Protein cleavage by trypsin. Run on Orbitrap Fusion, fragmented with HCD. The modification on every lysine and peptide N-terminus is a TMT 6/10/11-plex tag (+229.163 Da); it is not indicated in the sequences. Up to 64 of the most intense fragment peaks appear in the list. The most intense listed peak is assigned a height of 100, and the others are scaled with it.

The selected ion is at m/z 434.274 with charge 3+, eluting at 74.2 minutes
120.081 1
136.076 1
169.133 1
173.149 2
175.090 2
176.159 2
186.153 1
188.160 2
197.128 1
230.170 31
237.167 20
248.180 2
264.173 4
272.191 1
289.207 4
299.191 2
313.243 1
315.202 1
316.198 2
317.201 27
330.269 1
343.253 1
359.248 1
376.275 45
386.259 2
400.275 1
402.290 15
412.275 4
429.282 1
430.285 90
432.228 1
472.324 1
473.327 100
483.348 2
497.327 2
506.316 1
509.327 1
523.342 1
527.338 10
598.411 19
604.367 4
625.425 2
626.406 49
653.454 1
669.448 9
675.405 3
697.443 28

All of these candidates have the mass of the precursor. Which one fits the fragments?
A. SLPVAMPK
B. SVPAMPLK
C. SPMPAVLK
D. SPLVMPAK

It's A: SLPVAMPK. b and y ions matched: 10 for A, 2 for B, 2 for C and 5 for D.

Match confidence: 99%
Assigned peaks:
376.275 y1
473.327 y2
237.167 y2^2+
604.367 y3
675.405 y4
317.201 b1
430.285 b2
527.338 b3
626.406 b4
697.443 b5
359.248 y1-NH3
412.275 b2-H2O
509.327 b3-H2O
289.207 a1
402.290 a2
598.411 a4
669.448 a5
169.133 internal PV-CO
197.128 internal PV
230.170 whole tag